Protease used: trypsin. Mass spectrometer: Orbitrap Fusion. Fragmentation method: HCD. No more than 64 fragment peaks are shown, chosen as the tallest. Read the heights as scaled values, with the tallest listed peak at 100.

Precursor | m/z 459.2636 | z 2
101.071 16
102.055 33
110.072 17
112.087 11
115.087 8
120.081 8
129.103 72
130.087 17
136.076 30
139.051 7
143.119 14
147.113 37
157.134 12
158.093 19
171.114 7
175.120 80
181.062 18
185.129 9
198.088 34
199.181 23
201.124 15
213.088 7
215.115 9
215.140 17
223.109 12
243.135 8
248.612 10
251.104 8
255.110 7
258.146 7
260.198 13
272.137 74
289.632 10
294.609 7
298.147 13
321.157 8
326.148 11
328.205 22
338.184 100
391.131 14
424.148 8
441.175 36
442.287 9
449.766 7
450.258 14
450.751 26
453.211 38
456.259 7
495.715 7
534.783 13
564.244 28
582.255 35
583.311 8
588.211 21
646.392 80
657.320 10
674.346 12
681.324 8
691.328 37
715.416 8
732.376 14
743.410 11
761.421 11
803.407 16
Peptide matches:
* RN[Deamidated]TVTLGR (prob. 35%)
Assigned peaks: 112.087 immonium R-NH3 | 158.093 y1-NH3 | 175.120 y1 | 215.115 y2-NH3 | 255.110 b2-NH3 | 272.137 b2 | 450.258 p-H2O++ | 450.751 p-NH3++ | 646.392 y6 | 715.416 a7 | 743.410 b7 | 761.421 y7